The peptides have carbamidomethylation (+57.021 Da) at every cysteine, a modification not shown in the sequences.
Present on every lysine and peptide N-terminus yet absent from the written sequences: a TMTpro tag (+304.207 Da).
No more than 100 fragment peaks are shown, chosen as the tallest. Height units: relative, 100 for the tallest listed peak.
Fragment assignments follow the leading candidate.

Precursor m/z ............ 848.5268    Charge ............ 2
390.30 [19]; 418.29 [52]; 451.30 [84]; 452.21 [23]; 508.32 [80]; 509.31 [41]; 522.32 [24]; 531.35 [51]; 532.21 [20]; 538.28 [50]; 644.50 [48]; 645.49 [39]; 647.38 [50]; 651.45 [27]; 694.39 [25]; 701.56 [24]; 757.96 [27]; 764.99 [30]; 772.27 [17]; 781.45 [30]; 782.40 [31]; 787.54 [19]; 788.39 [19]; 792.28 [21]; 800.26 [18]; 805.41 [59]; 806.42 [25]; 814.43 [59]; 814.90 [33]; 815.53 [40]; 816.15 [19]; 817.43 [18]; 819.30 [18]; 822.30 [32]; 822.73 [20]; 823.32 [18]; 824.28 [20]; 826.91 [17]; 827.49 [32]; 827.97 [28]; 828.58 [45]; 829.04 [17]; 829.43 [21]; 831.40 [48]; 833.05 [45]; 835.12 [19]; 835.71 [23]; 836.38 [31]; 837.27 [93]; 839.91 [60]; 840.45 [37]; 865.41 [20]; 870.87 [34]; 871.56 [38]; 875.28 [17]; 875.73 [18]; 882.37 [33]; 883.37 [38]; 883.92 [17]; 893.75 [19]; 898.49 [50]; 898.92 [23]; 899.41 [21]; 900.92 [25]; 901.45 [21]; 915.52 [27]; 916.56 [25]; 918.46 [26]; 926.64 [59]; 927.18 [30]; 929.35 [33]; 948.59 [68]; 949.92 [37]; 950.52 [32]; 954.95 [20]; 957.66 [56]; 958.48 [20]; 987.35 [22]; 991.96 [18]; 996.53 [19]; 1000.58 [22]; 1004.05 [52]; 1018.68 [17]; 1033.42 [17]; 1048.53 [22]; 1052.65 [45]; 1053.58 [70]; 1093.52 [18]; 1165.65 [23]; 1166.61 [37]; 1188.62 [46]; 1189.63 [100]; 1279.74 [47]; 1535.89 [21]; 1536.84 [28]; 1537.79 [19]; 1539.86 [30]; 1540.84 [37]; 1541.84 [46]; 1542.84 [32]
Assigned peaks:
451.30 → y1 +K
508.32 → y2 +G
694.39 → y4 +AD
781.45 → y5 +S
882.37 → y6 +T
1052.65 → y8 +GL
1165.65 → y9 +L
418.29 → b1 +L
531.35 → b2 +L
644.50 → b3 +L
701.56 → b4 +G
915.52 → b6 +LT
1188.62 → b9 +SAD
865.41 → y6-NH3
390.30 → a1
452.21 → y1 isotope
532.21 → b2 isotope
Likeliest peptide: LLLGLTSADGK (99%)
Chemical formula: C64[13C]14H136N14[15N]4O22 | Precursor mass error: -2.2 ppm | Share of listed intensity explained: 20% | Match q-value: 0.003 | Source protein: C-myc promoter-binding protein (DENND4A, Q7Z401) | Residues: 290-300 | Species: Homo sapiens | Residues the ladder does not order: A8-D9

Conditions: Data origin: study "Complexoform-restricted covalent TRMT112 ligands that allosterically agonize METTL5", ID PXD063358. Taxon: Homo sapiens. Chemical proteomic (activity-based protein profiling) study of bicyclopyrrolidine acrylamide stereoprobes to find proteins they engage stereoselectively in human cancer cells, leading to a TRMT112 ligand that acts only in the METTL5 complex. These runs are fractions of one TMT multiplex from protein-directed ABPP in Ramos cells pretreated with non-alkyne competitors or DMSO and then with stereomatched alkyne probes. The digestion used trypsin. MS/MS fragmentation: CID. Expect fragment mass errors of up to 0.5 m/z.